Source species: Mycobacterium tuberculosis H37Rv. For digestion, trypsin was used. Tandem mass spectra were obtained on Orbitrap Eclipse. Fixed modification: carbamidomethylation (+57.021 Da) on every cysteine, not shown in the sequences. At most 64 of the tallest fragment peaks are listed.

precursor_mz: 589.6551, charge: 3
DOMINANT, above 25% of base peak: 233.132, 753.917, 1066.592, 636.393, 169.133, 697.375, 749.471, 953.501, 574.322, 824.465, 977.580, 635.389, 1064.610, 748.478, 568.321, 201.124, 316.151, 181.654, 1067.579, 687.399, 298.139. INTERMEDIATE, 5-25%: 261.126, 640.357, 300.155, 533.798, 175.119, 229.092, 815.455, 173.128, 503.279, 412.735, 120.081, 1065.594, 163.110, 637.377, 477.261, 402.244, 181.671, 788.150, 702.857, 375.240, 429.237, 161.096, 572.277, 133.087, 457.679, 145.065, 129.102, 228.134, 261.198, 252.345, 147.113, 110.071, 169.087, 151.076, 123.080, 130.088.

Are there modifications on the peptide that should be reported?
Yes, it is modified: oxidation on M1.

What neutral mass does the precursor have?
Result 1765.943 Da; calc: (m/z − 1.00728) × 3.

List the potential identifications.
M(+15.99)LLNNVLEHLAENLK 0.99

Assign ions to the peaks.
{"Imm-H": 110.071, "y1-H2O": 129.102, "y1-NH3": 130.088, "y1": 147.113, "internal LN": 228.134, "internal NN": 229.092, "a2": 233.132, "b2": 261.126, "y7^2": 412.735, "y8^2": 477.261, "y4": 503.279, "y9^2": 533.798, "precursor-CH4SO^3": 568.321, "y5": 574.322, "y11^2": 640.357, "y6": 687.399, "b12^2": 697.375, "y13^2": 753.917, "y7": 824.465, "y8": 953.501, "y9": 1066.592}